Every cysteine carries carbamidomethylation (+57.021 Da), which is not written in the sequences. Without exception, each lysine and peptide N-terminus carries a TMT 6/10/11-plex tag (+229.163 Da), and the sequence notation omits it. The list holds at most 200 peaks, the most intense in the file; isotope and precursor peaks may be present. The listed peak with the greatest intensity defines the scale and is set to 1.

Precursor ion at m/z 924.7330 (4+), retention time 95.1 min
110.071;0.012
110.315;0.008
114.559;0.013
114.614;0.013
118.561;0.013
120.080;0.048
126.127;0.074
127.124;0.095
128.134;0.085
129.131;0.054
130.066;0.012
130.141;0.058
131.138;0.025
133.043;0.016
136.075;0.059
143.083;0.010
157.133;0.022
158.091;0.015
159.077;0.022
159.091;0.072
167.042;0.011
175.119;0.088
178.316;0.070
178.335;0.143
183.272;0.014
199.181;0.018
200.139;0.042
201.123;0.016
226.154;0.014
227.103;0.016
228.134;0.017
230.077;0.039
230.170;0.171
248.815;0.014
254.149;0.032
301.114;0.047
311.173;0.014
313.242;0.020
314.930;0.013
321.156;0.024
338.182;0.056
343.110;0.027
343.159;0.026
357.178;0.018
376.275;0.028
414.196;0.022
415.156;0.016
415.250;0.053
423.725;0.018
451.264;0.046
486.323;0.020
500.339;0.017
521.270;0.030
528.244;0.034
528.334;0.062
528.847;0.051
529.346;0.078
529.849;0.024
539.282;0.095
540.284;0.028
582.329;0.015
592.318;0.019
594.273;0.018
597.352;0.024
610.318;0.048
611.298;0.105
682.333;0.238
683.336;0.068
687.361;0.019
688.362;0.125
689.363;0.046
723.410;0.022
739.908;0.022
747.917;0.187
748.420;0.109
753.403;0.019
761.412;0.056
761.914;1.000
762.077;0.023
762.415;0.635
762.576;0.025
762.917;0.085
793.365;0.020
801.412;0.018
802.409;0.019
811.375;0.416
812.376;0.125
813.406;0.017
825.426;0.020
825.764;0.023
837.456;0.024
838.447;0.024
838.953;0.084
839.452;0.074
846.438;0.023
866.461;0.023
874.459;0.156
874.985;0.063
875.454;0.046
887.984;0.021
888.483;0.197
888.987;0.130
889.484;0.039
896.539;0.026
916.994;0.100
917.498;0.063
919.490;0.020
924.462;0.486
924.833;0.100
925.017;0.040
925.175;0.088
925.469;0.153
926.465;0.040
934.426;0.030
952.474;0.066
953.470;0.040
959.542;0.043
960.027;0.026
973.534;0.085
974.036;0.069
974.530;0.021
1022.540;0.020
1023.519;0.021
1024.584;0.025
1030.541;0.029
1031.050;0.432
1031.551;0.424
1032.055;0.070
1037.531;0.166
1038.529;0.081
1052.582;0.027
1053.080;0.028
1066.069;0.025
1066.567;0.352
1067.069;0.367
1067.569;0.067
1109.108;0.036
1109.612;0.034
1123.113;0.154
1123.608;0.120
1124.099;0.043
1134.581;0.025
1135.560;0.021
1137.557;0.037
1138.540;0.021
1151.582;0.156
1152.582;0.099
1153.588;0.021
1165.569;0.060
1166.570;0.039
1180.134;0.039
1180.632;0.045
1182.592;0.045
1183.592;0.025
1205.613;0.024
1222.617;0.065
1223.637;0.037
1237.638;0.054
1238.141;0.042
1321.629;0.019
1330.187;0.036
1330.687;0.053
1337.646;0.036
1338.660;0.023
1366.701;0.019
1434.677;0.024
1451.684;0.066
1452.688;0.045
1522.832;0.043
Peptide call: GQICWYQKPGVGLDAINDANLLEACIYR
Match confidence: 0.99
PTMs: only the fixed ones | Precursor mass error: +0.6 ppm | Intensity explained: 71% | Backbone bonds with an ion: 22 of 27 | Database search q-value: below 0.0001 | Protein match: Farnesyl pyrophosphate synthase (FDPS, P14324) | Position in protein: 180-207 | Organism: Homo sapiens
Marked peaks: [(175.12, "y(1)"), (338.18, "y(2)"), (451.26, "y(3)"), (611.30, "y(4)"), (682.33, "y(5)"), (811.38, "y(6)"), (1037.53, "y(8)"), (1151.58, "y(9)"), (1222.62, "y(10)"), (1337.65, "y(11)"), (1451.68, "y(12)"), (415.25, "b(2)"), (528.33, "b(3)"), (688.36, "b(4)"), (1165.57, "b(7)"), (1522.83, "b(8)"), (761.91, "b(8)(2+)"), (838.95, "b(10)(2+)"), (888.48, "b(11)(2+)"), (916.99, "b(12)(2+)"), (973.53, "b(13)(2+)"), (1031.05, "b(14)(2+)"), (1066.57, "b(15)(2+)"), (1123.11, "b(16)(2+)"), (1180.13, "b(17)(2+)"), (1237.64, "b(18)(2+)"), (1330.19, "b(20)(2+)"), (158.09, "y(1)-17"), (321.16, "y(2)-17"), (594.27, "y(4)-17"), (793.37, "y(6)-18"), (1434.68, "y(12)-17"), (952.47, "y(17)-17(2+)"), (753.40, "b(8)-17(2+)"), (1022.54, "b(14)-17(2+)"), (500.34, "a(3)"), (200.14, "IN-28 internal"), (228.13, "IN internal"), (230.08, "ND internal"), (254.15, "PGV internal"), (301.11, "NDA internal"), (311.17, "PGVG internal"), (343.16, "IND internal"), (357.18, "GLDA internal"), (414.20, "DAIN internal"), (415.16, "NDAN internal"), (486.32, "QK internal"), (539.28, "PGVGLD internal"), (133.04, "imm. C(cam)"), (136.08, "imm. Y"), (159.09, "imm. W"), (230.17, "tag ion"), (126.13, "tag reporter"), (127.12, "tag reporter"), (128.13, "tag reporter"), (129.13, "tag reporter"), (130.14, "tag reporter"), (131.14, "tag reporter"), (540.28, "PGVGLD internal+i"), (683.34, "y(5)+i"), (689.36, "b(4)+i"), (762.42, "b(8)(2+)+i"), (762.92, "b(8)(2+)+2i"), (812.38, "y(6)+i"), (839.45, "b(10)(2+)+i"), (888.99, "b(11)(2+)+i"), (889.48, "b(11)(2+)+2i"), (917.50, "b(12)(2+)+i"), (974.04, "b(13)(2+)+i"), (974.53, "b(13)(2+)+2i"), (1031.55, "b(14)(2+)+i"), (1032.06, "b(14)(2+)+2i"), (1038.53, "y(8)+i"), (1067.07, "b(15)(2+)+i"), (1067.57, "b(15)(2+)+2i"), (1123.61, "b(16)(2+)+i"), (1152.58, "y(9)+i"), (1153.59, "y(9)+2i"), (1166.57, "b(7)+i"), (1180.63, "b(17)(2+)+i"), (1238.14, "b(18)(2+)+i"), (1330.69, "b(20)(2+)+i"), (1338.66, "y(11)+i"), (1452.69, "y(12)+i")]

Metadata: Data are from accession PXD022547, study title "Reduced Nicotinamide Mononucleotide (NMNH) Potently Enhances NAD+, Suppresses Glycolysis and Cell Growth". Source species: Homo sapiens. Recorded for this sample: material: cultured cells. The proteins underwent trypsin digestion. Acquisition details: instrument Orbitrap Fusion Lumos, fragmentation HCD.